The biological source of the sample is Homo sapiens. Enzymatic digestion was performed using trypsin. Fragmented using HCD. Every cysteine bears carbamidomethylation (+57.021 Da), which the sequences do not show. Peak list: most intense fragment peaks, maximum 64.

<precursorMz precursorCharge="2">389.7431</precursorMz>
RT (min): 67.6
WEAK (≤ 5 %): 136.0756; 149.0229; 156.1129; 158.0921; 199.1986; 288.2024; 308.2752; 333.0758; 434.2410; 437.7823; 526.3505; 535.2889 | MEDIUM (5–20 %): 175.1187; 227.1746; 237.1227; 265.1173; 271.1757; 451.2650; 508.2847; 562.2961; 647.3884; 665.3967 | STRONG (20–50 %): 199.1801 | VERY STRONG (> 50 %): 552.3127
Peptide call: IITYIR
Probability: 0.65
Competing matches: LLTYIR, 0.25; LLTYLR, 0.05
Fragment matches under the best match: 552.3127 -> y4, 199.1801 -> a2, 175.1187 -> y1, 665.3967 -> y5, 451.2650 -> y3, 271.1757 -> y2-NH3, 647.3884 -> y5-H2O, 237.1227 -> int(TY-CO), 265.1173 -> int(TY), 227.1746 -> b2, 158.0921 -> y1-NH3, 288.2024 -> y2, 535.2889 -> y4-NH3, 434.2410 -> y3-NH3, 136.0756 -> Y immonium